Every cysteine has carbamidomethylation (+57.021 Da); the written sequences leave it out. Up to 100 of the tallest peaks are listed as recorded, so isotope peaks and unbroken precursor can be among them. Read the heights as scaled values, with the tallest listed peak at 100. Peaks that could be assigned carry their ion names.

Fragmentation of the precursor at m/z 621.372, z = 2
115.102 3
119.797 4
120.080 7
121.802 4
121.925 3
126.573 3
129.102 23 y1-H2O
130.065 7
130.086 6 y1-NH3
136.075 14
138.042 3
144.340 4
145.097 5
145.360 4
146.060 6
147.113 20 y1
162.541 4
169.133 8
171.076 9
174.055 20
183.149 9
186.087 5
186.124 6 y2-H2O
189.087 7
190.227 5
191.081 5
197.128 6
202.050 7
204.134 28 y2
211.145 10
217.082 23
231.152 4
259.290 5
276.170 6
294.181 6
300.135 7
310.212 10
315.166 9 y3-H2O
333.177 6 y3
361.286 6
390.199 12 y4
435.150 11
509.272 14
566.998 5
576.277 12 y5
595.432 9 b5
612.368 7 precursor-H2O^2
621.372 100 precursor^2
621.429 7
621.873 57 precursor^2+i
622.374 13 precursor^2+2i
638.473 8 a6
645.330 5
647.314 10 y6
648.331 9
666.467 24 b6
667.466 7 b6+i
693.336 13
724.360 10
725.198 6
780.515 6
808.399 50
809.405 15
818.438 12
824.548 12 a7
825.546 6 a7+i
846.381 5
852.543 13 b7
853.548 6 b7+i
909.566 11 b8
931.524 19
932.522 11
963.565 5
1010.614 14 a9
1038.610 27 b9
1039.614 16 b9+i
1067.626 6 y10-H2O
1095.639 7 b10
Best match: RVILLAWGEGK
Match confidence: 99%
Modifications: none
Share of listed intensity explained: 52%
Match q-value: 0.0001
Protein's organism: Flavobacterium johnsoniae
Further peaks fit a co-eluting peptide: IPVLGITGTGGAGK (2+, m/z 620.87): 211.145 b2, 310.212 b3, 648.331 y8, 818.438 y10, 931.524 y11

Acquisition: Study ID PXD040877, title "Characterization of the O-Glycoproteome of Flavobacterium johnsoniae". Sample organism: Flavobacterium johnsoniae UW101. Recorded for this sample: strain: UW101; extract: SDS-PAGE gel bands, trypsin digest. The sample was digested using trypsin. Instrument | Orbitrap Fusion Lumos.